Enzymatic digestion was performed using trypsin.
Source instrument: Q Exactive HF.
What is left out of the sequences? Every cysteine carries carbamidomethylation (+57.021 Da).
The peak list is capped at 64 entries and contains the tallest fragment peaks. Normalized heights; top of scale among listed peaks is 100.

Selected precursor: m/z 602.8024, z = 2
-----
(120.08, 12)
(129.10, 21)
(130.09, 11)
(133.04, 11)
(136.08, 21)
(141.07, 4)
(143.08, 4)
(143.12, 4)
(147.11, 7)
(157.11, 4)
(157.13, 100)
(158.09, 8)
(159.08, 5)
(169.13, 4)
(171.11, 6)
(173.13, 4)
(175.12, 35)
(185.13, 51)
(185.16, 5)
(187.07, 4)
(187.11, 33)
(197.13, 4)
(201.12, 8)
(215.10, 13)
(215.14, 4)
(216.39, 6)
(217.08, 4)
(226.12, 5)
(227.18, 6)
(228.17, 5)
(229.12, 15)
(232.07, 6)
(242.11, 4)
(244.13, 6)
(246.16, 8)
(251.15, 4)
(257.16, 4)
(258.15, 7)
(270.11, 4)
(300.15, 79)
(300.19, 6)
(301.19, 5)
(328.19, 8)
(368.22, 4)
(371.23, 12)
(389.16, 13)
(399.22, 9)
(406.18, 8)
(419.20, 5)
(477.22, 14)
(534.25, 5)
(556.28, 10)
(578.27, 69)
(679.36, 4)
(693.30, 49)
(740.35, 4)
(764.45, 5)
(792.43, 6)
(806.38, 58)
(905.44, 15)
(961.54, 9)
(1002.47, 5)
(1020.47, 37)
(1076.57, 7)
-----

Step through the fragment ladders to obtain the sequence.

The precursor appears at m/z 602.8024 with charge 2+; its neutral mass is 1203.590 Da.

y ions: C-terminus first, starting mass water plus a proton (19.018):
y1 175.12: +156.10 = R
y2 246.16: +71.04 = A
y3 406.18: +160.02 = C(+57.02)
y4 477.22: +71.04 = A
y5 578.27: +101.05 = T
y6 693.30: +115.03 = D
y7 806.38: +113.08 = L/I
y8 905.44: +99.06 = V
y9 1020.47: +115.03 = D
From the last y ion up to MH+: 184.13 = maybe A + L/I; order not shown

b ladder (N-terminus first), start = proton (1.007):
b2 185.13: +184.12 = maybe A + L/I; order not shown
b3 300.15: +115.02 = D
b4 399.22: +99.07 = V

The steps fix <gap 184.12>DVLDTACAR, where a mass stands for residues that they leave open. Read L as L or I.

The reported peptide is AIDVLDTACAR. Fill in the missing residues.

AI weighs 184.121, for the gap of 184.12.
Calculated mass 1203.592 Da; observed 1203.590 Da.

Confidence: 0.99
Peak assignments: Imm-C(cam) (133.04), a2+ (157.13), y1-NH3+ (158.09), y1+ (175.12), b2+ (185.13), DV-CO internal (187.11), ID-CO internal (201.12), DV internal (215.10), DT internal (217.08), ID internal (229.12), AC internal (232.07), y2+ (246.16), b3+ (300.15), IDV internal (328.19), a4+ (371.23), y3-NH3+ (389.16), b4+ (399.22), y3+ (406.18), y4+ (477.22), y5+ (578.27), y6+ (693.30), y7+ (806.38), y8+ (905.44), y9-H2O+ (1002.47), y9+ (1020.47)